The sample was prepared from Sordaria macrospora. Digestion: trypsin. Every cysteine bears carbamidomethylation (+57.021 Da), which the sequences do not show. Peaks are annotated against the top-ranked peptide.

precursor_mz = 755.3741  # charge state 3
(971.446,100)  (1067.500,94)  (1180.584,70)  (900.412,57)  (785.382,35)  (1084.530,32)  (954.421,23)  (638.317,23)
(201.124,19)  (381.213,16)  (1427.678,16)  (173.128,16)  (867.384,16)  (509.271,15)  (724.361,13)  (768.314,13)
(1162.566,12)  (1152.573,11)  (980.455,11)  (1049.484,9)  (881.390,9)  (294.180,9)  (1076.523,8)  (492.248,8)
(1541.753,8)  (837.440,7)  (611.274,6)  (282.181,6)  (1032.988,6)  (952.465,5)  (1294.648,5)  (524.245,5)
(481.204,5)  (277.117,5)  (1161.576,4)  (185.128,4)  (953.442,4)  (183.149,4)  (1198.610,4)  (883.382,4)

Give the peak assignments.
y2 +FK 294.180
y3 +S 381.213
y4 +Q 509.271
y5 +E 638.317
y6 +F 785.382
y7 +D 900.412
y8 +A 971.446
y9 +I 1084.530
y12 +DDI 1427.678
b2 +IS 201.124
b7 724.361
b8 +I 837.440
b9 +D 952.465
b10 +D 1067.500
b11 +I 1180.584
y4-NH3 492.248
y7-NH3 883.382
y8-H2O 953.442
y8-NH3 954.421
b3-H2O 282.181
b10-H2O 1049.484
b11-H2O 1162.566
a2 173.128
int(IA) 185.128
int(FE) 277.117
int(HIDD) 481.204

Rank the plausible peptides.
  ISVGTEHIDDIIADFEQSFK	near certain

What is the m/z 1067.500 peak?
The annotation at m/z 1067.500 is b10, which stands for the first 10 residues (ISVGTEHIDD), charge 1+.